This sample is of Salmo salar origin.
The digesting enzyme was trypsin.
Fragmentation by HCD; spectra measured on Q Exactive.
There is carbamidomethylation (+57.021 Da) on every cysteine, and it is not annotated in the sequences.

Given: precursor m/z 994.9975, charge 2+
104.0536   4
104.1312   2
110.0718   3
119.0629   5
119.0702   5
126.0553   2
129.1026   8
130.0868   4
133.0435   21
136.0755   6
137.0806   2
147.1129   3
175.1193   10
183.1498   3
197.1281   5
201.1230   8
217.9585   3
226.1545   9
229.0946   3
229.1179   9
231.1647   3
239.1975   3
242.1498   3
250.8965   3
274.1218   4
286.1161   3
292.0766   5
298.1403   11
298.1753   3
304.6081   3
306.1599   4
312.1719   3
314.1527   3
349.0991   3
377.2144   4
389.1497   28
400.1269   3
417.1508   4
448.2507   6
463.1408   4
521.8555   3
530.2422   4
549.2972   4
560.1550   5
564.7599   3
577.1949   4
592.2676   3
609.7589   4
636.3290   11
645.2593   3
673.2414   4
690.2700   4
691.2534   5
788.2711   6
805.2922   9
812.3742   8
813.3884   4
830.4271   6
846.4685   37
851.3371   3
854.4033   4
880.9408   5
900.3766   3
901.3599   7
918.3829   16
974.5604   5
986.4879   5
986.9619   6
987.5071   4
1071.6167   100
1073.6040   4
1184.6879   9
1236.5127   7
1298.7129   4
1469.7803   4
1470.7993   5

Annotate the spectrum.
[(175.1193, "y1 +R"), (377.2144, "y3 +TT"), (448.2507, "y4 +A"), (549.2972, "y5 +T"), (636.3290, "y6 +S"), (846.4685, "y8 +PL"), (974.5604, "y9 +K"), (1071.6167, "y10 +P"), (1184.6879, "y11 +I"), (880.9408, "y16^2"), (229.1179, "b2 +DL"), (389.1497, "b3 +C"), (691.2534, "b6 +MGN"), (805.2922, "b7 +N"), (918.3829, "b8 +I"), (673.2414, "b6-H2O"), (788.2711, "b7-NH3"), (900.3766, "b8-H2O"), (901.3599, "b8-NH3"), (201.1230, "a2"), (986.4879, "precursor-NH3^2"), (226.1545, "int. PK"), (229.0946, "int. NN"), (274.1218, "int. LC"), (286.1161, "int. GNN"), (292.0766, "int. CM"), (298.1753, "int. PLS"), (349.0991, "int. CMG"), (463.1408, "int. CMGN"), (104.0536, "Imm-M"), (133.0435, "Imm-C(cam)")]

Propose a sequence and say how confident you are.
DLCMGNNIPKPLSTATTR, probability 99%

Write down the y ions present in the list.
y1, y3, y4, y5, y6, y8, y9, y10, y11 and y16.